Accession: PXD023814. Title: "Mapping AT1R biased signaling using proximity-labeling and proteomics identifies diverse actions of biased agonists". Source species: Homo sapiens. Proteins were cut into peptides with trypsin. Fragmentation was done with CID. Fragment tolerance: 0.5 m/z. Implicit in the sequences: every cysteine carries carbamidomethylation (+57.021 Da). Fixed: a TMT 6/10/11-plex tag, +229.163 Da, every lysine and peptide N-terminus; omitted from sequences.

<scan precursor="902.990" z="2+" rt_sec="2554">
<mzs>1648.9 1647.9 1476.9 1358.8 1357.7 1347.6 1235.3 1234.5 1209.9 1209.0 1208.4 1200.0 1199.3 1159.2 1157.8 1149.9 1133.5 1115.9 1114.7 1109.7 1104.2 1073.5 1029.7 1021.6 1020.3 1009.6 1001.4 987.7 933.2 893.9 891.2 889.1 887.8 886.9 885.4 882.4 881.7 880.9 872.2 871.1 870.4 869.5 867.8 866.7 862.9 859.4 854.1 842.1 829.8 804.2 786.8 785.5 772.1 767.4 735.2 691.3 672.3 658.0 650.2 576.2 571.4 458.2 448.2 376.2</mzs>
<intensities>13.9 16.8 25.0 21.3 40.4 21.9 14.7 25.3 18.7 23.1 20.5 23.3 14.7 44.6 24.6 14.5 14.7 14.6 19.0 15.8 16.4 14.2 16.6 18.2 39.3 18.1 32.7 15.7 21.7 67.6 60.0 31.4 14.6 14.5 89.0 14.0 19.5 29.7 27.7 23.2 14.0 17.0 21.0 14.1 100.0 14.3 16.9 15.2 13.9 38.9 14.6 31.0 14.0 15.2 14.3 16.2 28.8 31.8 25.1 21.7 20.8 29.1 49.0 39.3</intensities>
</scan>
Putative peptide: VELTLSELQDMAAR, confident, 99%
Share of listed intensity explained: 36%; Cleavages seen: 8 of 13; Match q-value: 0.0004; Stretches of unproven order: V1-E2, Q9-D10, M11-R14
Assigned peaks: {"448.2": "y4", "458.2": "b2", "571.4": "b3", "672.3": "b4", "691.3": "y6", "767.4": "b5-H2O", "785.5": "b5", "804.2": "y7", "872.2": "b6", "893.9": "prec-H2O++", "933.2": "y8", "1001.4": "b7", "1020.3": "y9", "1114.7": "b8", "1115.9": "b8 13C", "1133.5": "y10", "1234.5": "y11", "1235.3": "y11 13C", "1347.6": "y12", "1357.7": "b10", "1358.8": "b10 13C"}